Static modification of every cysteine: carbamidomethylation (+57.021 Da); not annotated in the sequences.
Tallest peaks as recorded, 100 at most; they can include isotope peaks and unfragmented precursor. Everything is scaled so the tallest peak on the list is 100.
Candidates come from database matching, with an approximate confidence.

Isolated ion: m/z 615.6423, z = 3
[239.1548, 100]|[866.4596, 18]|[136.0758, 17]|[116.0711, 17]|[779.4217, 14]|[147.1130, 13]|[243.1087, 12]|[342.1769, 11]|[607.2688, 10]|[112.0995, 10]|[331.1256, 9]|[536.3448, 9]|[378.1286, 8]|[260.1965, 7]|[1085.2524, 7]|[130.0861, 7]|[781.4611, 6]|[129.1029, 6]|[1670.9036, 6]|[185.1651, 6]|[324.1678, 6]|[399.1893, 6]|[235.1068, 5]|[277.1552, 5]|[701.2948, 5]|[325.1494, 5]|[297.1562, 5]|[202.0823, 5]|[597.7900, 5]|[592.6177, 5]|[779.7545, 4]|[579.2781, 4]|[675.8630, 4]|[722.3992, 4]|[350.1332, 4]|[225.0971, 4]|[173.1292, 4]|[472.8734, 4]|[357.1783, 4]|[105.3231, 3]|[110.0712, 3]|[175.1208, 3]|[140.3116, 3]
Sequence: QNVFDDFISGGEYLIK [0.99]
Mods: none
Elemental formula: C85H125N19O27
Monoisotopic mass: 1843.8992 Da
Precursor error: +3.2 ppm
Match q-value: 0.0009
From protein: prolyl oligopeptidase (TPE_0822, S5ZYW0)
Protein positions: 508-523
Fragment assignments: 866.4596 [y8] | 136.0758 [imm Y] | 779.4217 [y7] | 147.1130 [y1] | 243.1087 [b2] | 342.1769 [b3] | 331.1256 [int. SGGE] | 536.3448 [y4] | 378.1286 [int. FDD] | 260.1965 [y2] | 130.0861 [y1-NH3] | 129.1029 [y1-H2O] | 324.1678 [b3-H2O] | 701.2948 [b6-H2O] | 325.1494 [b3-NH3] | 202.0823 [int. SGG] | 722.3992 [y6] | 350.1332 [int. GEY] | 225.0971 [b2-H2O]

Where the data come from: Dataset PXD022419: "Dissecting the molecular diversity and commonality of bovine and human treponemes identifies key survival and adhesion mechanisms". Enzyme: trypsin. The mass spectrometer used for acquisition was Q Exactive.